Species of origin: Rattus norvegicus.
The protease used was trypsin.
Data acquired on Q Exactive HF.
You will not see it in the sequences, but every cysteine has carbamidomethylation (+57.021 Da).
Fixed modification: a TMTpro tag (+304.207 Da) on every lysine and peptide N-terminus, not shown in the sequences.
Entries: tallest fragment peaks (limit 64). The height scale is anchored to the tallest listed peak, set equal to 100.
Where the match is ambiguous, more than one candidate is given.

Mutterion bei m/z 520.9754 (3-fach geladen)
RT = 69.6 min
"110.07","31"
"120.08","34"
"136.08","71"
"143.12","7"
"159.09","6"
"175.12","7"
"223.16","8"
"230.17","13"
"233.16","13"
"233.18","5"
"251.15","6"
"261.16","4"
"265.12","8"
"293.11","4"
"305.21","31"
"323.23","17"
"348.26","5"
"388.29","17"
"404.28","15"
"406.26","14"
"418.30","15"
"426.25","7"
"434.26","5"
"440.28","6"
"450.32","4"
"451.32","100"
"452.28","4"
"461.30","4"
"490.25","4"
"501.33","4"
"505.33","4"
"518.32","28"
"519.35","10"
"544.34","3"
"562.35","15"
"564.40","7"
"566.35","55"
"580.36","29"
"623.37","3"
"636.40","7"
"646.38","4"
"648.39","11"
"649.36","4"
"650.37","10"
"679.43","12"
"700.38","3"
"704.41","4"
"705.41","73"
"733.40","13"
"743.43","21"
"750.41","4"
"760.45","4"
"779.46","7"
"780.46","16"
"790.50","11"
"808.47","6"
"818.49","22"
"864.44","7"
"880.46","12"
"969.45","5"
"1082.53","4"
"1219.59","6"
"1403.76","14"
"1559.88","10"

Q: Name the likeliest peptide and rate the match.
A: TIEGIYEK, 99%

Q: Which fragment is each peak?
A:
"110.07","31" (?)
"120.08","34" (?)
"136.08","71" (Imm-Y)
"143.12","7" (?)
"159.09","6" (?)
"175.12","7" (?)
"223.16","8" (?)
"230.17","13" (?)
"233.16","13" (?)
"233.18","5" (?)
"251.15","6" (?)
"261.16","4" (?)
"265.12","8" (internal YE-CO)
"293.11","4" (internal YE)
"305.21","31" (whole tag)
"323.23","17" (?)
"348.26","5" (?)
"388.29","17" (?)
"404.28","15" (?)
"406.26","14" (b1)
"418.30","15" (?)
"426.25","7" (?)
"434.26","5" (?)
"440.28","6" (?)
"450.32","4" (?)
"451.32","100" (y1)
"452.28","4" (?)
"461.30","4" (?)
"490.25","4" (?)
"501.33","4" (b2-H2O)
"505.33","4" (?)
"518.32","28" (?)
"519.35","10" (b2)
"544.34","3" (?)
"562.35","15" (y2-H2O)
"564.40","7" (?)
"566.35","55" (?)
"580.36","29" (y2)
"623.37","3" (?)
"636.40","7" (?)
"646.38","4" (?)
"648.39","11" (b3)
"649.36","4" (?)
"650.37","10" (?)
"679.43","12" (?)
"700.38","3" (?)
"704.41","4" (?)
"705.41","73" (b4)
"733.40","13" (?)
"743.43","21" (y3)
"750.41","4" (?)
"760.45","4" (?)
"779.46","7" (?)
"780.46","16" (?)
"790.50","11" (a5)
"808.47","6" (?)
"818.49","22" (b5)
"864.44","7" (?)
"880.46","12" (?)
"969.45","5" (?)
"1082.53","4" (?)
"1219.59","6" (?)
"1403.76","14" (?)
"1559.88","10" (?)

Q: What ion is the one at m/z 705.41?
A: m/z 705.41: b4, the first 4 residues (TIEG), charge 1+.